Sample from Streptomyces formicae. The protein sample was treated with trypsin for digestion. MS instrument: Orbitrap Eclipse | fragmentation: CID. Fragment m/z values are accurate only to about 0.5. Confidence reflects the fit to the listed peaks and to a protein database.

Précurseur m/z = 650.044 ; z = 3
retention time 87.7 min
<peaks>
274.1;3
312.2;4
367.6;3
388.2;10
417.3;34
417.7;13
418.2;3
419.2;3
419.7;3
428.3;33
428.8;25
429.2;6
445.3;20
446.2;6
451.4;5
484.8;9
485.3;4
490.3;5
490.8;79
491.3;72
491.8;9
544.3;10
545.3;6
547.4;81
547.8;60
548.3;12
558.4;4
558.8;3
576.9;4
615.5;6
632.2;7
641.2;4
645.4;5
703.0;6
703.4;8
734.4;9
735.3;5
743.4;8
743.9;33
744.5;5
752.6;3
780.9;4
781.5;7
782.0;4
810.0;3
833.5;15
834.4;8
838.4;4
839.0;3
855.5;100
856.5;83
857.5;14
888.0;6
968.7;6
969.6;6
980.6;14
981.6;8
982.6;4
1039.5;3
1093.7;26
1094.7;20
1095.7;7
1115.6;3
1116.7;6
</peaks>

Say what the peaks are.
[(274.1, "y2"), (388.2, "y4"), (445.3, "y5"), (544.3, "y6"), (645.4, "y7"), (855.5, "y9"), (428.3, "y9^2"), (968.7, "y10"), (484.8, "y10^2"), (1115.6, "y11"), (558.4, "y11^2"), (734.4, "b4"), (833.5, "b5"), (417.3, "b5^2"), (980.6, "b6"), (490.8, "b6^2"), (1093.7, "b7"), (547.4, "b7^2"), (703.0, "b10^2"), (752.6, "b11^2"), (743.4, "b11-H2O^2"), (446.2, "y5 13C"), (735.3, "b4 13C"), (834.4, "b5 13C"), (981.6, "b6 13C"), (1094.7, "b7 13C")]

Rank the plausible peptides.
(+304.21)-TAEQVFIPLTVGGGVR [confident]

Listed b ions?
b4, b5, b6, b7, b10 and b11.

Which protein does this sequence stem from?
Imidazole glycerol phosphate synthase subunit HisF (hisF, A0ABY3WPF8), residues 70 to 85.

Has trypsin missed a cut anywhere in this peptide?
Zero.

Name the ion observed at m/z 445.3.
m/z 445.3 is y5: the last 5 residues (GGGVR), charge 1+.